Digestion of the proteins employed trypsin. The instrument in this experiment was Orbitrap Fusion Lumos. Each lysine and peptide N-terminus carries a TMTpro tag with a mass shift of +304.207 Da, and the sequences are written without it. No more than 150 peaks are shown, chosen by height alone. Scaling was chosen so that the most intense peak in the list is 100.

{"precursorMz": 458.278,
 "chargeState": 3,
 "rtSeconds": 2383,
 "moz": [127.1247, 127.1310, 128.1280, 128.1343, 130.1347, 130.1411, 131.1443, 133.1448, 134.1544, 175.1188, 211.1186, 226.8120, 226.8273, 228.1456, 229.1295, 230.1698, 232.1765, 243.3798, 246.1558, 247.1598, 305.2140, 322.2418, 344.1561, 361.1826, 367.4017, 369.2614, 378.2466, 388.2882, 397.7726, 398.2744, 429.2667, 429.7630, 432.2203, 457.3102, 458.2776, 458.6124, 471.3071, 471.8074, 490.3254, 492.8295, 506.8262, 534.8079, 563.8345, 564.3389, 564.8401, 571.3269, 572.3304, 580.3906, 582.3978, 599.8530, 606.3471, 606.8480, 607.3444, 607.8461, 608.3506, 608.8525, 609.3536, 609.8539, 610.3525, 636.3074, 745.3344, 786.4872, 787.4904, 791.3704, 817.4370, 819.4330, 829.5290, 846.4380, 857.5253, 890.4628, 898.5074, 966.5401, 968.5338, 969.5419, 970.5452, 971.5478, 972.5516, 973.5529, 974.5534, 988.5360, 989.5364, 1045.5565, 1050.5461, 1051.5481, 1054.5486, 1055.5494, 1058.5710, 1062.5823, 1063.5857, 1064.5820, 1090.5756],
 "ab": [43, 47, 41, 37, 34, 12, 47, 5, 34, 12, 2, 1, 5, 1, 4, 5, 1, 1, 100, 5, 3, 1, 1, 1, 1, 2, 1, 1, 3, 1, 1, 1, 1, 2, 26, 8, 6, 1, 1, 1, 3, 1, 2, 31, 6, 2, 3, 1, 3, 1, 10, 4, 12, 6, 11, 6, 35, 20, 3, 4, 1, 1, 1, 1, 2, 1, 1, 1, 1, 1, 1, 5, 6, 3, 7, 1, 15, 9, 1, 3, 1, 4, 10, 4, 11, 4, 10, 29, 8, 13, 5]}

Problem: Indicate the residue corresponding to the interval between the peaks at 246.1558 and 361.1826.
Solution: The two peaks differ by 115.0268; this matches aspartate (D), residue mass 115.0269.

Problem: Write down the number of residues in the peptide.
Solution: The peptide is 7 residues long.

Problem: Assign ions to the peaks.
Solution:
m/z 175.1188: y1
m/z 246.1558: y2
m/z 361.1826: y3
m/z 432.2203: y4
m/z 636.3074: y6
m/z 369.2614: b1++
m/z 397.7726: b2++
m/z 471.3071: b3++
m/z 506.8262: b4++
m/z 564.3389: b5++
m/z 599.8530: b6++
m/z 228.1456: y2-H2O
m/z 229.1295: y2-NH3
m/z 344.1561: y3-NH3
m/z 458.2776: precursor+++
m/z 305.2140: cleaved tag
m/z 127.1247: reporter
m/z 127.1310: reporter
m/z 128.1280: reporter
m/z 128.1343: reporter
m/z 130.1347: reporter
m/z 130.1411: reporter
m/z 131.1443: reporter
m/z 133.1448: reporter
m/z 134.1544: reporter
m/z 247.1598: y2 isotope
m/z 398.2744: b2++ isotope
m/z 458.6124: precursor+++ isotope
m/z 471.8074: b3++ isotope
m/z 564.8401: b5++ isotope

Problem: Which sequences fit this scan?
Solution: KGFADAR, 0.99

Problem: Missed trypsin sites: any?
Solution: Missed sites: 1, after K1.

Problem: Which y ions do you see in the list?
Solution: y1, y2, y3, y4 and y6.